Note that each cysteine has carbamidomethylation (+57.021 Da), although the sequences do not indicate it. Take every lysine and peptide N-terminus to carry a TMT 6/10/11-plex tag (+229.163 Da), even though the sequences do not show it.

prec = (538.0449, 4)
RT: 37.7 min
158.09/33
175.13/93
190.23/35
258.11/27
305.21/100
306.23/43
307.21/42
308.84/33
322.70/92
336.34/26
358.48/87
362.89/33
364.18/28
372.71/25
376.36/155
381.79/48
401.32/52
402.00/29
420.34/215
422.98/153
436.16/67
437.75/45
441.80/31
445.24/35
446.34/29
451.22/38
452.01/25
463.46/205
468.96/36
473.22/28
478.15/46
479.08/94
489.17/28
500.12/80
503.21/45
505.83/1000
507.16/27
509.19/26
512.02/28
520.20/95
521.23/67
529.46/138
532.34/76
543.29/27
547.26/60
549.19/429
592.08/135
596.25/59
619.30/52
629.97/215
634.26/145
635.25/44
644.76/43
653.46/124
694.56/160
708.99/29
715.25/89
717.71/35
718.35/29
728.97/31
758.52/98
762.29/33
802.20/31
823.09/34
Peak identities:
376.36 y1 +K
634.26 y3 +EE
762.29 y4 +Q
653.46 y7²⁺ +GKE
479.08 y8³⁺ +E
547.26 b3 +TES
322.70 b4²⁺ +P
715.25 b5 +A
422.98 b6²⁺ +E
629.97 b8²⁺ +GK
694.56 b9²⁺ +E
758.52 b10²⁺ +Q
635.25 y3 M+1
Proposed sequence: TESPAEGKEQEEK, 0.99
Modified residues: only the fixed ones; Formula: C83[13C]12H156N19[15N]3O33; Calculated monoisotopic mass: 2148.1519 Da; Precursor neutral mass: 2148.150 Da

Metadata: The sample was obtained from Mus musculus. The protein sample was treated with trypsin for digestion. Ions fragmented via CID. Fragment tolerance: 0.5 m/z.